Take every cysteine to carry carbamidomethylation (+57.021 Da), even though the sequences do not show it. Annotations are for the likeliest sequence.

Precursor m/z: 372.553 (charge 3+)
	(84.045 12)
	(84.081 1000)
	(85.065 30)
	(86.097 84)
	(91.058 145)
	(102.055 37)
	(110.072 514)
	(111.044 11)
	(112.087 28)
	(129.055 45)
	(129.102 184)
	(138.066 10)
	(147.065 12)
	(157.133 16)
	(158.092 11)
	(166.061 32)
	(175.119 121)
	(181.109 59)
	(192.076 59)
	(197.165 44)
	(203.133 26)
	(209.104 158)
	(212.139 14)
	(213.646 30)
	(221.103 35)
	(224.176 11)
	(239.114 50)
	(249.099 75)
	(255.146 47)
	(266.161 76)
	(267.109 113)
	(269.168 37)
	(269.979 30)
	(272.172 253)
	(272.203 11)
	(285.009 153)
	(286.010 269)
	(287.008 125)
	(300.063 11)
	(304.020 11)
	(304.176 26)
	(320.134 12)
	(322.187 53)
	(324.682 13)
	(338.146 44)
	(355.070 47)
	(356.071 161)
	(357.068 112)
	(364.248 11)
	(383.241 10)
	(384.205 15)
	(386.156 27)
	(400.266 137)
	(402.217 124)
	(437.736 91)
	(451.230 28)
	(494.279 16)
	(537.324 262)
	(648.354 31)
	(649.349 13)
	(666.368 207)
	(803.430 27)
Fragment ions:
84.045,E-H2O immonium
84.081,K-NH3 immonium
86.097,L/I immonium
102.055,E immonium
110.072,H immonium
112.087,R-NH3 immonium
158.092,y1-NH3
175.119,y1
224.176,b2-H2O
255.146,y2-NH3
269.168,y4^2
272.172,y2
320.134,AHE-H2O internal
322.187,LAH internal
324.682,y5-H2O^2
338.146,AHE internal
383.241,y3-NH3
400.266,y3
402.217,y6^2
437.736,y7^2
451.230,LAHE internal
494.279,y8^2
537.324,y4
648.354,y5-H2O
649.349,y5-NH3
666.368,y5
803.430,y6
Peptide: KLAHEHKPR (very strong, 99%)
Modified residues: none
Formula: C49H82N18O12
Monoisotopic mass: 1114.6360 Da
Neutral mass: 1114.637 Da
Order taken from the database: none

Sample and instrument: In terms of species, the sample is from Hyphomicrobium sp. MC8b. Recorded for this sample: strain: MC8b; material: cells; medium: mineral minimal medium; time: exponential phase; genome: PRJEB40967. Digestion of the proteins employed trypsin. Spectra were acquired on Q Exactive HF.